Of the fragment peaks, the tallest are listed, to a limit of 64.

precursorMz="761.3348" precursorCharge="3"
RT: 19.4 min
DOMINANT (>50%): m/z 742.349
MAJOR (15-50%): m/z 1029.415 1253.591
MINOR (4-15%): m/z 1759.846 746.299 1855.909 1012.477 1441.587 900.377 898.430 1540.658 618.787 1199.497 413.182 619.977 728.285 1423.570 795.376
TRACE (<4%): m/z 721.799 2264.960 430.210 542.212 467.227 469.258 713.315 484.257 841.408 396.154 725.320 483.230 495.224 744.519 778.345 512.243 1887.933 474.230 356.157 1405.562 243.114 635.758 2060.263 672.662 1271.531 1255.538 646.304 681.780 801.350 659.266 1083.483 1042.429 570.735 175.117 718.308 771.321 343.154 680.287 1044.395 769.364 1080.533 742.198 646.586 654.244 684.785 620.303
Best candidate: GEDGKDGSPGEP[Oxidation]GANGVPGNP[Oxidation]GER
Estimated probability: 35%
Also possible: none of these 65%
Peak labels: 742.35 (y7), 1029.42 (b11), 1253.59 (y13), 746.30 (b8), 1012.48 (y10), 1441.59 (b16), 900.38 (b10), 898.43 (y9), 1540.66 (b17), 618.79 (y13-NH3^2), 1199.50 (b13), 413.18 (internal-P[Oxidation]GANG), 728.29 (b8-H2O), 1423.57 (b16-H2O), 841.41 (y8), 725.32 (y7-NH3), 474.23 (y4), 356.16 (internal-P[Oxidation]GAN), 635.76 (b14^2), 659.27 (b7), 175.12 (y1)

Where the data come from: Sampled organism(s): Rattus norvegicus. The protease used was trypsin. The mass spectrometer was impact II.